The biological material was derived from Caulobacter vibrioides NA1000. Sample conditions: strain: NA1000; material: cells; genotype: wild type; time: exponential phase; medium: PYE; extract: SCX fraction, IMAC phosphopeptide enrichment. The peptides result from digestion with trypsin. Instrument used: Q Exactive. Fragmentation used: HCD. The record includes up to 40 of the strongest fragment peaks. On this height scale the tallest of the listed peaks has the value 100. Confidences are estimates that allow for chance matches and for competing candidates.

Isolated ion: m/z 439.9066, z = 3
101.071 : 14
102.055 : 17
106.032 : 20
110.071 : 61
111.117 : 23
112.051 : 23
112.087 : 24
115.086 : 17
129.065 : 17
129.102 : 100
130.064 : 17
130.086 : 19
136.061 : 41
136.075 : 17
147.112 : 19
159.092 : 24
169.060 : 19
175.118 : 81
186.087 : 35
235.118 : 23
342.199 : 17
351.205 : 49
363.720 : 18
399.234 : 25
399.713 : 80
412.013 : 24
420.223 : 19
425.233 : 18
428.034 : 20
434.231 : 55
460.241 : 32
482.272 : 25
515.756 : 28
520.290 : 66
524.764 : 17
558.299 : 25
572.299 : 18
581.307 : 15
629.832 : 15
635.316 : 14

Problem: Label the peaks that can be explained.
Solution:
175.118	y_1
520.290	y_4
635.316	y_5
460.241	y_8 2+
524.764	y_9 2+
581.307	y_10 2+
399.234	b_3
342.199	b_6 2+
399.713	b_7 2+
515.756	b_9 2+
572.299	b_10 2+
434.231	precursor-NH3 3+
102.055	imm E
112.087	imm R-NH3

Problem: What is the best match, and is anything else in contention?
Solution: RIEAGRDTMIR (99%)

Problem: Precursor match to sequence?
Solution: Theoretical m/z = 439.9067, thus error = -0.3 ppm.